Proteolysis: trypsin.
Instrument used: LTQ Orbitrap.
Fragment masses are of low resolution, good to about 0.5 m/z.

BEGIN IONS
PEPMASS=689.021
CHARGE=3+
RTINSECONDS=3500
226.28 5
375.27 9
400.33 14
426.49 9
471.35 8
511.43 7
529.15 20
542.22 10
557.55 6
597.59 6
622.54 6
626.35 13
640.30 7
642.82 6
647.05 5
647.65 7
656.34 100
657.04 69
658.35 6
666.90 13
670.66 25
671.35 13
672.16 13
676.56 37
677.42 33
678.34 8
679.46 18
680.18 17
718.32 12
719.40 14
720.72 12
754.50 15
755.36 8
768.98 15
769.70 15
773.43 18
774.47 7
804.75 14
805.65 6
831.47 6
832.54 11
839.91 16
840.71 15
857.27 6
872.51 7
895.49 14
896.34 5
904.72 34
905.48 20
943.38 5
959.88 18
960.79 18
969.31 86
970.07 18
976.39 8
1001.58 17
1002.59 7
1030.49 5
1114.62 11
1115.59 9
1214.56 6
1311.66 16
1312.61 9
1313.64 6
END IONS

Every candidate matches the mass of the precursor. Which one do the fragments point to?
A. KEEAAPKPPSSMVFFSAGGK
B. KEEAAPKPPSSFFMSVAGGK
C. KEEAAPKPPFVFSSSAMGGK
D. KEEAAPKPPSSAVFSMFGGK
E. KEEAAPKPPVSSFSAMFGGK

Choose D, KEEAAPKPPSSAVFSMFGGK. Matched fragment ions of the b and y series: 17 for A, 17 for B, 17 for C, 20 for D and 14 for E.

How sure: confident
Matched peaks: 375.27: b11^3+; 426.49: b8^2+; 511.43: b5-H2O; 529.15: b5; 626.35: y6 or b6; 647.05: b13^2+; 656.34: y13^2+; 720.72: y14^2+ or b14^2+; 754.50: b7; 755.36: b7 M+1; 768.98: y15^2+; 773.43: y7; 774.47: y7 M+1; 804.75: y16^2+; 839.91: y17^2+; 872.51: y8; 895.49: y18-H2O^2+; 904.72: y18^2+; 943.38: y9; 959.88: b19^2+ or y19-H2O^2+; 969.31: y19^2+; 1030.49: y10; 1214.56: y12; 1311.66: y13; 1312.61: y13 M+1